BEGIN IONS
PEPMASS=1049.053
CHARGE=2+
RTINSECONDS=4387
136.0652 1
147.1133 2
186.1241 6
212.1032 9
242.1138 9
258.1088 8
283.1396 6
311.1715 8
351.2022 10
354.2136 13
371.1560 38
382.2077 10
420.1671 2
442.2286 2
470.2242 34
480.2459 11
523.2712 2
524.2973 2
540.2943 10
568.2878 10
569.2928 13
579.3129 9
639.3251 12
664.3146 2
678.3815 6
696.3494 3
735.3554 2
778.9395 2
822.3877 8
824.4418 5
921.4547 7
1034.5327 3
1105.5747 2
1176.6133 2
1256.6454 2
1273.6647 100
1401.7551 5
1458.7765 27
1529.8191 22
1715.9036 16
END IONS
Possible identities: {"APNVWAGKPAAIVSAGGGFGGGR": "firm, 99%"}
Modified residues: none | Backbone bonds with an ion: 13 of 22 | Protein match: NAD(P)H dehydrogenase (quinone) (KK1_015216, A0A151SY91) | Residues: 110-132 | Species: Cajanus cajan | Observed mass: 2096.091 Da
Peak annotations: 186.1241 (int GK) | 212.1032 (int PN) | 283.1396 (b3) | 311.1715 (int PNV) | 354.2136 (a4) | 382.2077 (b4) | 540.2943 (a5) | 568.2878 (b5) | 639.3251 (b6) | 664.3146 (y8) | 696.3494 (b7) | 735.3554 (y9) | 822.3877 (y10) | 824.4418 (b8) | 921.4547 (y11) | 1034.5327 (y12) | 1105.5747 (y13) | 1176.6133 (y14) | 1256.6454 (y15-NH3) | 1273.6647 (y15) | 1401.7551 (y16) | 1458.7765 (y17) | 1529.8191 (y18) | 1715.9036 (y19)

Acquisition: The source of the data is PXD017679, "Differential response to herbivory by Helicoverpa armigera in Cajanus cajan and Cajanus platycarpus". The biological source of the sample is Cajanus cajan. Sample details: material: leaf. Enzymatic digestion was performed using trypsin. Which instrument? Q Exactive HF.